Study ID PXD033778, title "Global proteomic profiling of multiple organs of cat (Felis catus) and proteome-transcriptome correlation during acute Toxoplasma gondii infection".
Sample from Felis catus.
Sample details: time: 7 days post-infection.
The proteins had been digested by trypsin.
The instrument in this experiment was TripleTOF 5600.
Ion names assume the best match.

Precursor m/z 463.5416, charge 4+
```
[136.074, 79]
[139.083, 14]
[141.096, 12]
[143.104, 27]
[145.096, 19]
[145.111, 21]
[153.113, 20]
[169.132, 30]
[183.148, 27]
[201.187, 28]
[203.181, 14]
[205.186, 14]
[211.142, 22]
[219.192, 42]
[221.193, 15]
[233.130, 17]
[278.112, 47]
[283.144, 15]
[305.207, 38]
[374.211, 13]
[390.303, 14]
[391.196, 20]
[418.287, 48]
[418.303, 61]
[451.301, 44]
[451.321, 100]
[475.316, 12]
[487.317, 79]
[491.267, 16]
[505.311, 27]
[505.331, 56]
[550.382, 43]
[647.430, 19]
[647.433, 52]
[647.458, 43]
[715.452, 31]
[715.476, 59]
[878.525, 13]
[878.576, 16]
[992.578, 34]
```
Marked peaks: 136.074 [imm. Y]; 374.211 [internal PIY]; 390.303 [a1]; 418.303 [b1]; 451.321 [y1]; 487.317 [y6(2+)]; 505.331 [b2]; 550.382 [y2]; 647.433 [y3]; 715.476 [b4]; 878.525 [b5]; 992.578 [b6]
Matches:
1. (itraq8)-LSPIYNLVPVK(itraq8) | confident, 99%
PTMs: an iTRAQ 8-plex tag on the N-terminus and an iTRAQ 8-plex tag on K11; Chemical formula: C74[13C]14H147N19[15N]2O21; Mass error: -6.4 ppm; Cleavages seen: 8 of 10; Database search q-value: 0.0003; Order not shown by the fragments: P3-I4, L7-V8